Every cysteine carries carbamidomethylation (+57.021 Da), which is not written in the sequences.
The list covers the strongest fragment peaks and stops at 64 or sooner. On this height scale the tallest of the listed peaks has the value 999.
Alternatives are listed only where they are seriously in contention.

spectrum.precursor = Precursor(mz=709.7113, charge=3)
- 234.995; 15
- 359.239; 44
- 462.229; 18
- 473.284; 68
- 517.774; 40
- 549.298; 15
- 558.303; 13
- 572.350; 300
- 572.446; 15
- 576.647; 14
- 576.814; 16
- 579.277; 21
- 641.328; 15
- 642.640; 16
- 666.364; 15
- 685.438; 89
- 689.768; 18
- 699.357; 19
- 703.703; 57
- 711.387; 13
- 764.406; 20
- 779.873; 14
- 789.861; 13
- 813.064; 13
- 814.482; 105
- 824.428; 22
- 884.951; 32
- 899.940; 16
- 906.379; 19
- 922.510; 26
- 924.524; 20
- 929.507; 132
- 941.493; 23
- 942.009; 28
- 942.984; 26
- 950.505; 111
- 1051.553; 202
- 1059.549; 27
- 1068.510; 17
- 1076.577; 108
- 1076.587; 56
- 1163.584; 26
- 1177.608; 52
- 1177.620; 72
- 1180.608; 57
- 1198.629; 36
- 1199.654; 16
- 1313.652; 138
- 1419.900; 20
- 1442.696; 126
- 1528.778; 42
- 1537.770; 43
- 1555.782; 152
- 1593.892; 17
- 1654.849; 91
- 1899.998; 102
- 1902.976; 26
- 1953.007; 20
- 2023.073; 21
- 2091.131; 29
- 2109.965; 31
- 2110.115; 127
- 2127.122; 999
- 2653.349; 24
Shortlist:
* NIK(+86.04)HSGNITFDEIVNIAR	very likely, 90%
Modified residues: hydroxyisobutyrylation on K3
Elemental formula: C93H151N27O30
Precursor mass error: +0.0 ppm
Cleavages seen: 12 of 17
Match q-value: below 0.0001
Source protein: Large ribosomal subunit protein uL11 (Rpl12, P35979)
Interpreted peaks: 359.239 is y3; 473.284 is y4; 572.350 is y5; 685.438 is y6; 814.482 is y7; 929.507 is y8; 1076.577 is y9; 1177.620 is y10; 1899.998 is y16; 666.364 is b5; 950.505 is b8; 1051.553 is b9; 1198.629 is b10; 1313.652 is b11; 1442.696 is b12; 1555.782 is b13; 1654.849 is b14; 884.951 is b15(2+); 941.493 is b16(2+); 1953.007 is b17; 1059.549 is y9-NH3; 517.774 is b9-NH3(2+); 1180.608 is b10-H2O; 1537.770 is b13-H2O; 922.510 is a8; 703.703 is precursor-H2O(3+); 2127.122 is precursor

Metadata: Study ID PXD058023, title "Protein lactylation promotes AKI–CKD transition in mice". In terms of species, the sample is from Mus musculus. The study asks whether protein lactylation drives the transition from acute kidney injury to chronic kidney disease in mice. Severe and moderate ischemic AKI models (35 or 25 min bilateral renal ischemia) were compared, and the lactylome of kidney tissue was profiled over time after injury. Recorded for this sample: material: kidney. Digestion enzyme: trypsin. Acquisition instrument: timsTOF Pro. Charge deconvolution was applied to those fragments whose charge was readable.